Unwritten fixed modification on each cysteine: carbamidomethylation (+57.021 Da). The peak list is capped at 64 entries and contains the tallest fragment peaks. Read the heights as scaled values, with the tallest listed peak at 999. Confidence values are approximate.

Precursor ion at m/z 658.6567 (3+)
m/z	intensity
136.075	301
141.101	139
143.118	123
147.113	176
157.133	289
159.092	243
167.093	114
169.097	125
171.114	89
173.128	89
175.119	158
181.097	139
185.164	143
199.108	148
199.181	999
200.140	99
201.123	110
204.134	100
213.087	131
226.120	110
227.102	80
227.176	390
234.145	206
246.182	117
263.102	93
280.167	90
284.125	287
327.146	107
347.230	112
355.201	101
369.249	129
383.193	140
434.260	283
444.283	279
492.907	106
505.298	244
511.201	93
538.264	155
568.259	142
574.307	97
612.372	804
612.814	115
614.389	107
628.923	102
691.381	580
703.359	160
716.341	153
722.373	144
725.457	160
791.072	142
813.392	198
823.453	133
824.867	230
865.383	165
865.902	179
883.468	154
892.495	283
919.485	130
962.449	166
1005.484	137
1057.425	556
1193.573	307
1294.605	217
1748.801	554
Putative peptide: IIVCGHTDCGGIWASLSK, probability 99%
Modifications: only the fixed ones | Elemental formula: C85H136N24O26S2 | Calculated monoisotopic mass: 1972.9499 Da | Mass error: -0.8 ppm | Matched intensity: 33% | Backbone bonds with an ion: 11 of 17 | Source protein: Carbonic anhydrase (NCE103, Q5AJ71) | Residues: 156-173 | Organism: Candida albicans | Measured neutral mass: 1972.948 Da
Assigned peaks: {"y_1": 147.113, "imm(W)": 159.092, "a_2": 199.181, "b_2": 227.176, "y_2": 234.145, "y_3": 347.230, "y_4": 434.260, "y_5": 505.298, "y_6": 691.381, "y_13^2+": 716.341, "y_15^2+": 824.867, "y_16-H2O^2+": 865.383, "y_11": 1193.573, "y_12": 1294.605}

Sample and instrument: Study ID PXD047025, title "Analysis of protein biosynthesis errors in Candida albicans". The biological source of the sample is Candida albicans. Conditions of this sample: strain: T0; genotype: wild type; material: cells; medium: YPD; time: exponential phase (OD 1.0-1.5). Digest: trypsin. Spectrometer: Q Exactive.